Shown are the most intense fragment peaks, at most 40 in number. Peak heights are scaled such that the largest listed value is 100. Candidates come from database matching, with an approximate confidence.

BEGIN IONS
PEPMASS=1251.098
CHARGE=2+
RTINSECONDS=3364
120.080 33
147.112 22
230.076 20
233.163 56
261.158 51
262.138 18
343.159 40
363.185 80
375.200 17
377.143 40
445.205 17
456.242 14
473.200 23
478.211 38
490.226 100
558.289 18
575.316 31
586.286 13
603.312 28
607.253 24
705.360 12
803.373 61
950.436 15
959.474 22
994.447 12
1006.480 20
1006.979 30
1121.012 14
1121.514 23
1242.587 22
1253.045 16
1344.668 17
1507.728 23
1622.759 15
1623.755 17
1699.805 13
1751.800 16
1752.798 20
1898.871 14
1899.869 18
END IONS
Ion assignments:
| m/z | ion |
|---|---|
| 120.080 | immonium F |
| 147.112 | y1 |
| 230.076 | int(ND) |
| 233.163 | a2 |
| 261.158 | b2 |
| 262.138 | y2 |
| 343.159 | int(NDL) |
| 363.185 | y3 |
| 375.200 | b3 |
| 377.143 | int(FND) |
| 473.200 | b4-NH3 |
| 478.211 | y4 |
| 490.226 | b4 |
| 575.316 | a5 |
| 586.286 | b5-NH3 |
| 603.312 | b5 |
| 607.253 | y5 |
| 803.373 | y7 |
| 959.474 | y8 |
| 994.447 | b8 |
| 1006.480 | y17(2+) |
| 1006.979 | y17(2+) 13C |
| 1121.012 | y19(2+) |
| 1121.514 | y19(2+) 13C |
| 1344.668 | y12 |
| 1507.728 | y13 |
| 1622.759 | y14 |
| 1623.755 | y14 13C |
| 1751.800 | y15 |
| 1752.798 | y15 13C |
| 1898.871 | y16 |
| 1899.869 | y16 13C |
Proposed peptide: LFNDLFEDYSNALRPVEDTDK
Est. probability: 99%
Molecular formula: C111H165N27O39 | Protein's organism: Homo sapiens

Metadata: The origin of the sample is Homo sapiens. Proteolysis: trypsin. Peptides were fragmented with HCD.